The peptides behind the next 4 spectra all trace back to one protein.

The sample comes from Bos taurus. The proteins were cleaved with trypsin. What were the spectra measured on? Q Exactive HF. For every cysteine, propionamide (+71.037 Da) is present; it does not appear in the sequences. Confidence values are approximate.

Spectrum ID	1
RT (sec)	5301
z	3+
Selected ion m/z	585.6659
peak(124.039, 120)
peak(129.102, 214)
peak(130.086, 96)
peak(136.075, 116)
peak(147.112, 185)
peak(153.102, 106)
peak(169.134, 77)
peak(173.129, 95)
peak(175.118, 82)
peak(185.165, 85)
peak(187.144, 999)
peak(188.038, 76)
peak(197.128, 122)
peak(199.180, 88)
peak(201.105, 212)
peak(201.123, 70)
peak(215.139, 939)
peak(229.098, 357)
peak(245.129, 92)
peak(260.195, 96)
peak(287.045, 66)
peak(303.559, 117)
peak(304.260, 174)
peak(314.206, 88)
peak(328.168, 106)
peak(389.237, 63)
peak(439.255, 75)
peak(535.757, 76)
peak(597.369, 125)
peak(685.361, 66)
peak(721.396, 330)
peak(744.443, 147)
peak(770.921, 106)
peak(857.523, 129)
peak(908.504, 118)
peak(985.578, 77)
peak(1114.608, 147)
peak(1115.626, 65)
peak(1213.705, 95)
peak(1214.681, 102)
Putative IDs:
1. TLVPMVEQLFSHLLK 0.99
Assignments:
147.112,y1
260.195,y2
187.144,y3^2
597.369,y5
744.443,y6
857.523,y7
985.578,y8
1114.608,y9
1213.705,y10
721.396,y12^2
770.921,y13^2
215.139,b2
314.206,b3
129.102,y1-H2O
130.086,y1-NH3
197.128,b2-H2O
201.105,int(PM-CO)
229.098,int(PM)
328.168,int(VPM)

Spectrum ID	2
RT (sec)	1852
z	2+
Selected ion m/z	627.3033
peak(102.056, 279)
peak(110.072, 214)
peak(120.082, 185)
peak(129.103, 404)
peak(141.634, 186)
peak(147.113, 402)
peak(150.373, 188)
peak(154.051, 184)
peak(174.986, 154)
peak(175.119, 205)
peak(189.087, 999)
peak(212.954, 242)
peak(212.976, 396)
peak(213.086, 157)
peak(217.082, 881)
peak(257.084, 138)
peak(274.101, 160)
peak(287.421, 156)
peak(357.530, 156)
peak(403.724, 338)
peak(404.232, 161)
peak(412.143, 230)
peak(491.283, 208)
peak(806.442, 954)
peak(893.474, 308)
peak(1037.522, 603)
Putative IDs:
1. SEGSSPAFSASVK 0.99
Assignments:
147.113,y1
491.283,y5
806.442,y8
403.724,y8^2
893.474,y9
1037.522,y11
217.082,b2
274.101,b3
129.103,y1-H2O
189.087,a2
102.056,E immonium
120.082,F immonium

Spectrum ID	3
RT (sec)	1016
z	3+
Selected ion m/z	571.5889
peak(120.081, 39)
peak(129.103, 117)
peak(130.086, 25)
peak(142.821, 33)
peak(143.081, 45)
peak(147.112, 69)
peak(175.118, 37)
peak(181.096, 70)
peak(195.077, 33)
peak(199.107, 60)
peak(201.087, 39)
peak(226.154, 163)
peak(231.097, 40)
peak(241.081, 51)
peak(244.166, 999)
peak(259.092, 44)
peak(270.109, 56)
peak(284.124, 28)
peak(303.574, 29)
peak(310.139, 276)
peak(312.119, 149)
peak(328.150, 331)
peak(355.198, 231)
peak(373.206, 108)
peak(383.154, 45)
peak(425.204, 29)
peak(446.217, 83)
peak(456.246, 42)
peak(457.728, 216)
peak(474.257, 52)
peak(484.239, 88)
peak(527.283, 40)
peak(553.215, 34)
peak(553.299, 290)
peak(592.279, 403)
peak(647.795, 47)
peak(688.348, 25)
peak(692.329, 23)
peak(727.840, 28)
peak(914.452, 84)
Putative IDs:
1. EEAAEPGDPENKPCR 0.99
Assignments:
175.118,y1
446.217,y3
688.348,y5
914.452,y7
457.728,y7^2
592.279,y10^2
727.840,y13^2
259.092,b2
647.795,y11-H2O^2
241.081,b2-H2O
312.119,b3-H2O
383.154,b4-H2O
231.097,a2
270.109,int(PGD)
284.124,int(EPG)

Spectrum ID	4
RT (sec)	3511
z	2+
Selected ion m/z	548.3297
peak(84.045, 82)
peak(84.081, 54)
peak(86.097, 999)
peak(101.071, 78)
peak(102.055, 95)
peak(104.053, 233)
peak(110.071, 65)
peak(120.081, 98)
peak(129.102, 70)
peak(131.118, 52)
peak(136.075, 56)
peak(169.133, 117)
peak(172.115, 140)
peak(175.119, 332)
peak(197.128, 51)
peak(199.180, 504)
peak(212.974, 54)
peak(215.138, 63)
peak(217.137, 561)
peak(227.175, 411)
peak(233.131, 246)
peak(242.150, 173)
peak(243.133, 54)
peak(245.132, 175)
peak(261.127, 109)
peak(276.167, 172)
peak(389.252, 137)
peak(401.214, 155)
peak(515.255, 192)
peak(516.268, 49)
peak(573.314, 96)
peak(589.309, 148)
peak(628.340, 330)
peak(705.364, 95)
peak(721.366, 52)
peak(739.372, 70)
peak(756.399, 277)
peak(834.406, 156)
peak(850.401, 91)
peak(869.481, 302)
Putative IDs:
1. LLLQLNPER 0.99
Assignments:
175.119,y1
401.214,y3
515.255,y4
628.340,y5
756.399,y6
869.481,y7
227.175,b2
739.372,y6-NH3
199.180,a2
242.150,int(LQ)
84.045,E-H2O immonium
86.097,L/I immonium
101.071,Q immonium
102.055,E immonium

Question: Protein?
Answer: Huntingtin (HTT, E1B8E7).